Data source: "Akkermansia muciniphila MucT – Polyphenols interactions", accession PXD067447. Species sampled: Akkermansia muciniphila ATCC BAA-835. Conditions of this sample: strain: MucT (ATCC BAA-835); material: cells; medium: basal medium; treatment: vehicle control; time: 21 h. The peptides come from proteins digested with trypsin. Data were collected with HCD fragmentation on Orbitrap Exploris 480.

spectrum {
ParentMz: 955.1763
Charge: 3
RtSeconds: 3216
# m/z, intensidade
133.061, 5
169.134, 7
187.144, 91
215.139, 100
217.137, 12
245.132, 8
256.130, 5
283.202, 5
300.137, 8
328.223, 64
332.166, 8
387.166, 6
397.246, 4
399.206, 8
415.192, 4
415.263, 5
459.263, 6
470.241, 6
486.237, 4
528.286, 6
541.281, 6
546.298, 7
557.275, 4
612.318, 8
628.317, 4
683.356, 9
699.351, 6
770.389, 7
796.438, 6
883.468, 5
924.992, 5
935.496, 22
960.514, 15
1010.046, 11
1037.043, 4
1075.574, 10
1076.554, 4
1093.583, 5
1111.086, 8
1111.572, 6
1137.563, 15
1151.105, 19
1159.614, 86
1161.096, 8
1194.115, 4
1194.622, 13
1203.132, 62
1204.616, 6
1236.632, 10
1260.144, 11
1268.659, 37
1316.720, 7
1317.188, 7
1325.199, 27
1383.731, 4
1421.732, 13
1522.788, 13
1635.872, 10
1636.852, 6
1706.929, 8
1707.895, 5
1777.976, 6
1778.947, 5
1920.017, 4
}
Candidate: TLLMSPAMVAAAALTGKVSDAREVFSLN (confident)
Mods: none
Molecular formula: C125H211N33O39S2
Theoretical neutral mass: 2862.4983 Da
Precursor mass error: +3.0 ppm
Matched intensity: 82%
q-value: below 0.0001
Protein match: 3-isopropylmalate dehydratase large subunit (leuC, B2UPW8)
Position in protein: 443-470
Peak identities:
- y1, 133.061
- a2, 187.144
- b2, 215.139
- LM-28 internal, 217.137
- LM internal, 245.132
- SPA internal, 256.130
- PAM internal, 300.137
- b3, 328.223
- LMS internal, 332.166
- PAMV internal, 399.206
- b4, 459.263
- PAMVA internal, 470.241
- b5-18, 528.286
- PAMVAA internal, 541.281
- b5, 546.298
- y18^2+, 924.992
- y8, 935.496
- y19^2+, 960.514
- y20^2+, 1010.046
- y21^2+, 1075.574
- y22^2+, 1111.086
- y10, 1137.563
- y23-17^2+, 1151.105
- y23^2+, 1159.614
- y24-18^2+, 1194.115
- y24-17^2+, 1194.622
- y24^2+, 1203.132
- y11, 1236.632
- y25-17^2+, 1260.144
- y25^2+, 1268.659
- y26^2+, 1325.199
- y13, 1421.732
- y14, 1522.788
- y15, 1635.872
- y16, 1706.929
- y19, 1920.017